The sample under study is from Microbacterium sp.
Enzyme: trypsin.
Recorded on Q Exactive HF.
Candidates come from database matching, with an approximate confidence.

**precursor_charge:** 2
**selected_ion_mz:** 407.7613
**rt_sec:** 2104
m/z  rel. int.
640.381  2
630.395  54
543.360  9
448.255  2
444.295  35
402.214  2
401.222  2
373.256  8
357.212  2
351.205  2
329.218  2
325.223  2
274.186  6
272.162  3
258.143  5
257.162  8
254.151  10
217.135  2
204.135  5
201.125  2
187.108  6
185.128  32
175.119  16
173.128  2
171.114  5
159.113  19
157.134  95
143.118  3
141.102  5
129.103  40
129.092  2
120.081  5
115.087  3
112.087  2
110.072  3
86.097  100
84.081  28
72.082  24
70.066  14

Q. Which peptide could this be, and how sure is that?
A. ALSVAVVR [secure]

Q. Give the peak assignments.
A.
imm L/I: 86.097
a2: 157.134
y6: 630.395
y4: 444.295
b2: 185.128
imm V: 72.082
int SV-CO: 159.113
y1: 175.119
b3-H2O: 254.151
y5: 543.360
y2-NH3: 257.162
y3: 373.256
int SV: 187.108
y2: 274.186
int SVA: 258.143
int VA: 171.114
int VA-CO: 143.118
b3: 272.162
int SVAV: 357.212
int LS: 201.125
int LS-CO: 173.128
imm R-NH3: 112.087